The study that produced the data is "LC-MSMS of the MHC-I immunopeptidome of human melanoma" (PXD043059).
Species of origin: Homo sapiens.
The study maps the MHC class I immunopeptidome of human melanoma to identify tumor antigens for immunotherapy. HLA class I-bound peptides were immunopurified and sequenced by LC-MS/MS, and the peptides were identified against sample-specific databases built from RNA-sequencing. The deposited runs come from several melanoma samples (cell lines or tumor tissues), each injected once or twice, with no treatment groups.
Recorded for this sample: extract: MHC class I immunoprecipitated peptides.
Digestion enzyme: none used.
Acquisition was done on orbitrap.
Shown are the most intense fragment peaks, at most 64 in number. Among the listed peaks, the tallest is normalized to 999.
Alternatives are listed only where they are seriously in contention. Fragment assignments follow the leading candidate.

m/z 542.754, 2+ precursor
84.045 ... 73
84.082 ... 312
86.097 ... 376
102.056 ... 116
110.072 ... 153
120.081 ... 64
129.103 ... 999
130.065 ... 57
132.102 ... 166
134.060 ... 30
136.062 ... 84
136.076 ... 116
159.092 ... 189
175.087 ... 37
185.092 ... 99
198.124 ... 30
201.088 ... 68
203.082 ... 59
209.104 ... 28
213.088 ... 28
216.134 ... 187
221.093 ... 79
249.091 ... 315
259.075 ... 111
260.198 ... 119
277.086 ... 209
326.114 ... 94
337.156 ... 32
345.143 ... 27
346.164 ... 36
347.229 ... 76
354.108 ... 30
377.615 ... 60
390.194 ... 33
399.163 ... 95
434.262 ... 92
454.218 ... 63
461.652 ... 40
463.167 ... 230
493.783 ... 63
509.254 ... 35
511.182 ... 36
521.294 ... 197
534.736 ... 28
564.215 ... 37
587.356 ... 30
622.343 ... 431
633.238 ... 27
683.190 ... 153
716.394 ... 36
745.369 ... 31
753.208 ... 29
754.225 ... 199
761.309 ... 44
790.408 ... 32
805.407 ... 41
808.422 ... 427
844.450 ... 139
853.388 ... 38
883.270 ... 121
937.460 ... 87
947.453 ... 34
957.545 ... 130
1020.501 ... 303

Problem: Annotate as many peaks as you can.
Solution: y1 +I at 132.10; y2 +K at 260.20; y3 +S at 347.23; y4 +S at 434.26; y5 +S at 521.29; y6 +T at 622.34; y7 +W at 808.42; y8 +E at 937.46; b2 +M[Oxidation]E at 277.09; b3 +W at 463.17; b4 +T at 564.22; y7-H2O at 790.41; b2-CH4SO at 213.09; b2-H2O at 259.08; b5-H2O at 633.24; b7-CH4SO at 761.31; a2 at 249.09; internal SK-H2O at 198.12; internal SK at 216.13; immonium E-H2O at 84.05; immonium K-NH3 at 84.08; immonium L/I at 86.10; immonium E at 102.06; immonium W at 159.09

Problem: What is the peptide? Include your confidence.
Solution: M[Oxidation]EWTSSSKI, secure, 99%

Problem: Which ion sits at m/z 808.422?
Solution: The ion observed at m/z 808.422 is y7. It represents the last 7 residues (WTSSSKI), charge 1+.

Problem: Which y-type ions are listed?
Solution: y1, y2, y3, y4, y5, y6, y7 and y8.

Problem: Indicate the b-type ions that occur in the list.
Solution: b2, b3 and b4.